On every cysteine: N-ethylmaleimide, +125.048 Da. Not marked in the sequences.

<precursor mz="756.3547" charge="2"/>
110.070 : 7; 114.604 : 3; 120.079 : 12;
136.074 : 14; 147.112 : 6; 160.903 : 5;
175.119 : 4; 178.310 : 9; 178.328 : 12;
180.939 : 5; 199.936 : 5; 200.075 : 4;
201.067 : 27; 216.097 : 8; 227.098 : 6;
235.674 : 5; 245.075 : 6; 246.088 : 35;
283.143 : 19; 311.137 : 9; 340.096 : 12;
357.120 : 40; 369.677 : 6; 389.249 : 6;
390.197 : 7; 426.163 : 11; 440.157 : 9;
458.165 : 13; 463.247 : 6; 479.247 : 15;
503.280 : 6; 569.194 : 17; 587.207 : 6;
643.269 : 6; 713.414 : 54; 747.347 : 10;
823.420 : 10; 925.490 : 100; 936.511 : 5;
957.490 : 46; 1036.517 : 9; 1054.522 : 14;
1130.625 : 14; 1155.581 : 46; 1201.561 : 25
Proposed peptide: CQTEPDPLLGGEK
Reliability: firm
Modified residues: only the fixed ones; Chemical formula: C64H102N16O24S; Monoisotopic mass: 1510.6974 Da; Precursor mass error: -1.7 ppm; Explained intensity: 56%; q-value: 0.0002; Observed mass: 1510.695 Da; Stretches of unproven order: C1-Q2, P5-D6, P7-L8, G10-E12
What each peak is:
y(1)	147.112
y(4)	390.197
y(5)	503.280
y(7)	713.414
y(9)	925.490
y(9)++	463.247
y(10)	1054.522
y(11)	1155.581
b(2)	357.120
b(3)	458.165
b(4)	587.207
y(10)-H2O	1036.517
b(2)-NH3	340.096
b(3)-H2O	440.157
b(4)-H2O	569.194
a(1)	201.067
precursor-H2O++	747.347
EP internal	227.098

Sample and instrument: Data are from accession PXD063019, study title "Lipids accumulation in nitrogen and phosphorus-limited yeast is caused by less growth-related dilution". Species listed for the study: Yarrowia lipolytica and Rhodotorula toruloides. Conditions of this sample: strain: IFO0880; material: cells; method: label-free data-dependent acquisition, Orbitrap Fusion Lumos. Protease for the digest: trypsin. The method of fragmentation was HCD.